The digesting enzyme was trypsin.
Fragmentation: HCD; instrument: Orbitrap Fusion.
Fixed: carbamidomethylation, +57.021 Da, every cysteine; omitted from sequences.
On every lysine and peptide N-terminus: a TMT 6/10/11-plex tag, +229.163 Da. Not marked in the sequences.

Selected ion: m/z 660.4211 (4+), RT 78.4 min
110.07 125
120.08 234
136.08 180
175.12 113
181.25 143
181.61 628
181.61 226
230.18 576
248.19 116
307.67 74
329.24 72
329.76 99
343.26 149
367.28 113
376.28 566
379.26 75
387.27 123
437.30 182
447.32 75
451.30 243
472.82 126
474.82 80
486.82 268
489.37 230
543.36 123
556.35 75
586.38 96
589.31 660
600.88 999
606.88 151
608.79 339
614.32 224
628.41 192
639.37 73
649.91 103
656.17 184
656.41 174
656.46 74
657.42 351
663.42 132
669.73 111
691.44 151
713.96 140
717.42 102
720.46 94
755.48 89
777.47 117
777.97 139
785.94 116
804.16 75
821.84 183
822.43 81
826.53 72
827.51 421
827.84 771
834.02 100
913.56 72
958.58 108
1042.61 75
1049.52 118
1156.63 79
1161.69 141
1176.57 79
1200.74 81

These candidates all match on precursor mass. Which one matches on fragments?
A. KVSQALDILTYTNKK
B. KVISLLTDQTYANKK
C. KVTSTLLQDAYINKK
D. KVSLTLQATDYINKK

Option A, KVSQALDILTYTNKK. b and y ion matches: 16 for A, 2 for B, 2 for C and 3 for D.

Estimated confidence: 0.99
Fragment assignments:
imm Y	136.08
y2++	367.28
y1	376.28
b3++	387.27
b4++	451.30
y4++	474.82
b5++	486.82
b6++	543.36
y5++	556.35
b7++	600.88
y6++	606.88
precursor-NH3++++	656.17
precursor-NH3++++ isotope	656.41
b8++	657.42
y7++	663.42
b9++	713.96
b10-H2O++	755.48
y9++	777.47
y9++ isotope	777.97
y10++	834.02
b7	1200.74